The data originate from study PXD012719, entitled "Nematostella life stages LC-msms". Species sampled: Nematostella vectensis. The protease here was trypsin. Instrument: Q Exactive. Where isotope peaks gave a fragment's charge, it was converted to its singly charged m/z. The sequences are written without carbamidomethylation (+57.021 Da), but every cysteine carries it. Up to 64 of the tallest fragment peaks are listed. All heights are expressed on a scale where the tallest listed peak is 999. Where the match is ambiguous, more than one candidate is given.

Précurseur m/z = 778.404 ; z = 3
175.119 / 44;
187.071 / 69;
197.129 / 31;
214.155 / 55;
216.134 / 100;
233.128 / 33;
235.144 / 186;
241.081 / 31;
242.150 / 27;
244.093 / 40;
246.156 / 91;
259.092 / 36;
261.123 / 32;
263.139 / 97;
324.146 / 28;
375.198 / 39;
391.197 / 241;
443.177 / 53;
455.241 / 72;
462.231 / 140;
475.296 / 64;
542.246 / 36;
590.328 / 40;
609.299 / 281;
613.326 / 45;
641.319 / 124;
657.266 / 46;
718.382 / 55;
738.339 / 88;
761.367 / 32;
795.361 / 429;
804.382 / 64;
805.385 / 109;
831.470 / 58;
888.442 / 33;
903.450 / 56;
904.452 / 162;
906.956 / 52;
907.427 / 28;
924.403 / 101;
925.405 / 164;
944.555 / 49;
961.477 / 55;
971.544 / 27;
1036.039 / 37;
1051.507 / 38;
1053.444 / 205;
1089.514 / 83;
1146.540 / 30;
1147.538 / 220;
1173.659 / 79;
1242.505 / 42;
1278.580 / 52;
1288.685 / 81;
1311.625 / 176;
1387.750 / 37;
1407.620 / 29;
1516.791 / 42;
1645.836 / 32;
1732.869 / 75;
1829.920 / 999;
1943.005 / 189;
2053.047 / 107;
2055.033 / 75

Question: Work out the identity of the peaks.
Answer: y16 = 1829.920 | b3 = 391.197 | y17 = 1943.005 | a2 = 235.144 | y18-H2O = 2053.047 | b2 = 263.139 | y11 = 1288.685 | y10 = 1173.659 | y15 = 1732.869 | internal DA = 187.071 | y4 = 475.296 | y7 = 831.470 | y6 = 718.382 | internal QL-CO = 214.155 | internal PSEE = 443.177 | y16-NH3++ = 906.956 | y8 = 944.555 | y13 = 1516.791 | internal QD = 244.093 | y5 = 590.328 | y18++ = 1036.039 | y12 = 1387.750 | internal EE = 259.092 | internal PSEEV = 542.246 | y14 = 1645.836 | internal EE-H2O = 241.081 | internal QL = 242.150

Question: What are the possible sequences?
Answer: YVQLPSEEVDTQLLQDATRK
Estimated confidence: 99%
Runners-up: none

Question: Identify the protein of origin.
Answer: U6 snRNA-associated Sm-like protein LSm2 (NEMVEDRAFT_v1g172574, A7SNR1), residues 69 to 88.